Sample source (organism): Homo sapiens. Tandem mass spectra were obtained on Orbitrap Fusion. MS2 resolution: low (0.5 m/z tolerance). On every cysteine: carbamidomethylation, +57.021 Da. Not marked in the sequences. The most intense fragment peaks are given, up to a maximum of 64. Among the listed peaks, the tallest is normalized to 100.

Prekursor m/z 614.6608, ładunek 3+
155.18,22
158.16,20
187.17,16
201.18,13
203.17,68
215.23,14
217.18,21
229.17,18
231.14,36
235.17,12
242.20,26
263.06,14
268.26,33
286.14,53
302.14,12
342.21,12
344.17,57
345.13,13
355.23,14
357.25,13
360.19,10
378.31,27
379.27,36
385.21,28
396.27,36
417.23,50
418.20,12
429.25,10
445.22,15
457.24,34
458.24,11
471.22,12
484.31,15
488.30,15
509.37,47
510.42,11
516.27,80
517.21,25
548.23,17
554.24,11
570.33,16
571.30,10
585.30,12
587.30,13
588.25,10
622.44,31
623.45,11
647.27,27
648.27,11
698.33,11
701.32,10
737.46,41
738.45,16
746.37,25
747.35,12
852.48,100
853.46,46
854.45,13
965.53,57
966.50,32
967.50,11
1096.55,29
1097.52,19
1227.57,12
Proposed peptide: MVVDAVMMLDDLLQLK(+8)
Certainty: 99%
Elemental formula: C74[13C]6H140N16[15N]2O24S3
Calculated monoisotopic mass: 1840.9592 Da
Precursor error: +0.7 ppm
Protein's organism: Homo sapiens
Order not shown by the fragments: M1-V2, V3-D4
Peak assignments:
852.48  y7
516.27  b5
203.17  a2
965.53  y8
417.23  a4
509.37  y4
853.46  y7 13C
737.46  y6
396.27  y3
231.14  b2
379.27  y3-NH3
268.26  y2
966.50  y8 13C
622.44  y5
1096.55  y9
378.31  y3-H2O
517.21  b5 13C
746.37  b7
155.18  y1
1097.52  y9 13C
738.45  y6 13C
445.22  b4
488.30  a5
587.30  a6
1227.57  y10
302.14  a3
747.35  b7 13C
623.45  y5 13C
510.42  y4 13C